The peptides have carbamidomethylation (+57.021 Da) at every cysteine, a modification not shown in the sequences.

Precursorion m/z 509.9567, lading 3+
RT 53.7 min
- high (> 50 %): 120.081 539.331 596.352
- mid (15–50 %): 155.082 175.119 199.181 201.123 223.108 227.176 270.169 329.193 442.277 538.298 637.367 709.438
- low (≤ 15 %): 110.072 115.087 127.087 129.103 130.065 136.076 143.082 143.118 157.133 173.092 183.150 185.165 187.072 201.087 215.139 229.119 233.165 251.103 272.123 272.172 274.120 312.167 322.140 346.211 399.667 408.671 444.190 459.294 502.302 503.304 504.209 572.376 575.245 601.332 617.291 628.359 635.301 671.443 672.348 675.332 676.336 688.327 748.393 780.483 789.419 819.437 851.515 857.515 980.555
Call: LLSYAEAALGPIGPR (confident, 99%)
PTMs: none | Elemental formula: C70H114N18O20 | Precursor error: +1.7 ppm | Share of listed intensity explained: 58% | Cleavages seen: 11 of 14 | Species: Frankia alni | Order taken from the database: S3-A5
Fragment ions:
115.09	internal AA-CO
127.09	internal GP-CO
136.08	immonium Y
143.08	internal AA
155.08	internal GP
173.09	internal AE-CO
175.12	y1
199.18	a2
201.09	internal AE
201.12	internal LS
223.11	internal SY-CO
227.18	b2
251.10	internal SY
270.17	y5++
272.12	internal AEA
272.17	y2
312.17	y3-NH3
322.14	internal SYA
329.19	y3
442.28	y4
539.33	y5
596.35	y6
709.44	y7
748.39	b7
851.52	y9
980.56	y10
Probable second peptide in the scan: GGTGSLSIGEVILAQK, charge 3, m/z 510.62; its peaks: y3 346.21, y4 459.29, y5 572.38, y6 671.44, y8 857.52

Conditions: Organism(s): Frankia alni ACN14a. Sample details: strain: ACN14a. The protein sample was treated with trypsin for digestion. Source instrument: Q Exactive.